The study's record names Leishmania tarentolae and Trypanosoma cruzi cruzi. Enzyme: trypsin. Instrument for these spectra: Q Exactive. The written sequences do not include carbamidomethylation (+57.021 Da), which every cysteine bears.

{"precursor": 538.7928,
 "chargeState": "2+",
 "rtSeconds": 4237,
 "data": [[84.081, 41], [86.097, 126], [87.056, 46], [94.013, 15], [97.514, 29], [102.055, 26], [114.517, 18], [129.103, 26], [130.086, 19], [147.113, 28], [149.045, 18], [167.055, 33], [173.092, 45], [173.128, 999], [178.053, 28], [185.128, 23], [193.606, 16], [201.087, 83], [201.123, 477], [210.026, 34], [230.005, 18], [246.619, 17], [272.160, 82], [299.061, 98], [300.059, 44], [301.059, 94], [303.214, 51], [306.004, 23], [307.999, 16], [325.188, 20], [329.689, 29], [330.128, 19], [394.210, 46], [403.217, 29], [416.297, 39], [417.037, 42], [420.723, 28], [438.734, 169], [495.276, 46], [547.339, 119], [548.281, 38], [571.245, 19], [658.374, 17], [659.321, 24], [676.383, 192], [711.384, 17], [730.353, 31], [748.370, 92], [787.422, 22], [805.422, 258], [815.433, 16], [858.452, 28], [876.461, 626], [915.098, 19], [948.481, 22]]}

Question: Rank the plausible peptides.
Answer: SLAEEMLRK
Match confidence: 99%

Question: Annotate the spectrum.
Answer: 173.128 = a2; 876.461 = y7; 201.123 = b2; 805.422 = y6; 676.383 = y5; 438.734 = y7^2; 86.097 = Imm-L/I; 547.339 = y4; 201.087 = int AE; 272.160 = b3; 303.214 = y2; 394.210 = y6-18^2; 495.276 = y8^2; 173.092 = int AE-28; 84.081 = Imm-K-17; 416.297 = y3; 329.689 = y5-18^2; 403.217 = y6^2; 147.113 = y1; 858.452 = y7-18; 102.055 = Imm-E; 129.103 = y1-18; 185.128 = int LA; 130.086 = y1-17; 330.128 = int AEE; 658.374 = y5-18

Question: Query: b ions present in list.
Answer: b2 and b3.

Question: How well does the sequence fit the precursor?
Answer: The m/z calculates to 538.7921, so the error is +1.4 ppm.

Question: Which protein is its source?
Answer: Putative mitochondrial RNA binding protein (C4B63_44g192, A0A2V2V6W5, Trypanosoma cruzi), residues 818 to 826 (shared; other genes: 2).

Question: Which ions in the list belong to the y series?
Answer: y1, y2, y3, y4, y5, y6, y7 and y8.